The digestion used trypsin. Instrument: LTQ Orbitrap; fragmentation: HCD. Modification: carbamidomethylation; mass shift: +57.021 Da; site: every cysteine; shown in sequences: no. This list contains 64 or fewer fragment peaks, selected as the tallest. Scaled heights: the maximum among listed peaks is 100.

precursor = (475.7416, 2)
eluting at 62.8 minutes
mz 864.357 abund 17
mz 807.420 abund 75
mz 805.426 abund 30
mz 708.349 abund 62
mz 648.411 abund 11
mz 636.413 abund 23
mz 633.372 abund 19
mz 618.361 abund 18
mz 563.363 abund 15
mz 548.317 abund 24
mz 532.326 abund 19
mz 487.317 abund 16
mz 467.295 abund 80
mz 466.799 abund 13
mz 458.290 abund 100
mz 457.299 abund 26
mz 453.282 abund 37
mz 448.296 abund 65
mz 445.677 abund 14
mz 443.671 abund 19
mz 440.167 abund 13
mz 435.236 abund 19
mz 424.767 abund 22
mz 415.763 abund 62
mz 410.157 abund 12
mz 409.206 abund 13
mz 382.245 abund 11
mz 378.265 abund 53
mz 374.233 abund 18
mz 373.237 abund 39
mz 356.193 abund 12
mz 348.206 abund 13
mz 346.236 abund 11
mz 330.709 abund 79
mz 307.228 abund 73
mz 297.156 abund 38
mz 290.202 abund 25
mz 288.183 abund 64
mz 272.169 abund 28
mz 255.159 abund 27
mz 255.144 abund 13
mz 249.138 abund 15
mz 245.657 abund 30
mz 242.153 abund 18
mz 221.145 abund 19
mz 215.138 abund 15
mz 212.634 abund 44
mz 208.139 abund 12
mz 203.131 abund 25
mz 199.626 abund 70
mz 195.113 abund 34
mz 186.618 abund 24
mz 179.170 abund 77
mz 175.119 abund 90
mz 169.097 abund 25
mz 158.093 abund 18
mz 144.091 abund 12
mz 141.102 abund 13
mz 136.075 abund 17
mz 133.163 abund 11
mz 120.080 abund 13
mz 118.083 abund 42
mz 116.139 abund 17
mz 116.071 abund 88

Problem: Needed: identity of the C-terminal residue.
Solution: R (arginine).

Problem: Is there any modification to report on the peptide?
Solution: Yes. Reportable: dimethylation on the N-terminus.

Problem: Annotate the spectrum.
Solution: 175.119 -> y1, 272.169 -> y2, 435.236 -> y3, 548.317 -> y4, 708.349 -> y5, 807.420 -> y6, 158.093 -> y1-NH3, 255.144 -> y2-NH3, 116.071 -> a1, 215.138 -> a2, 136.075 -> Y immonium

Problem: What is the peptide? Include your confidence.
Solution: (me2)-DVCLYPR (0.90)